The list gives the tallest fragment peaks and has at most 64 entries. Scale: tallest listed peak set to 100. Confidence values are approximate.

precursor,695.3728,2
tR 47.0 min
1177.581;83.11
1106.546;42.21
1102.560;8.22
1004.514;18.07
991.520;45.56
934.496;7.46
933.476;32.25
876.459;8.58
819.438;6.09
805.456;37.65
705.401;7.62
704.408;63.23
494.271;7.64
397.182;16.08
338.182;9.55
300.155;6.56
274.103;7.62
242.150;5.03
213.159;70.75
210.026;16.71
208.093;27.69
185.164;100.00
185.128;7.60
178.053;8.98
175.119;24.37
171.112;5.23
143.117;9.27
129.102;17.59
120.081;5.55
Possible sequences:
1) VLADGETPIGVYR (confident)
Chemical formula: C62H100N16O20; Calculated monoisotopic mass: 1388.7300 Da; Mass error: +0.8 ppm; Intensity explained: 74%; Bond coverage: 9 of 12; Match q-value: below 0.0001; Protein: Anthranilate synthase component 1 (trpE, A0A9R0NUE7); Position in protein: 37-49; Protein's organism: Amycolatopsis mediterranei
Fragment ions: a2 = 185.16, y11 = 1177.58, b2 = 213.16, y6 = 704.41, y9 = 991.52, y10 = 1106.55, y7 = 805.46, y1 = 175.12, y2 = 338.18, int. IG-CO = 143.12, y4 = 494.27, int. LA = 185.13, y8 = 934.50, int. LAD = 300.16, int. IG = 171.11
Apparently also in the isolation window: SADLAGPGAFETVR [z=2] - b3 = 274.10, y8 = 876.46, y9 = 933.48, y10 = 1004.51

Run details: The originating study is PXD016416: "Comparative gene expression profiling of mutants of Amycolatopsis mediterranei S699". Material from Amycolatopsis mediterranei S699 was analysed. Recorded for this sample: material: cells. Proteolytic enzyme: trypsin. Measured on Q Exactive.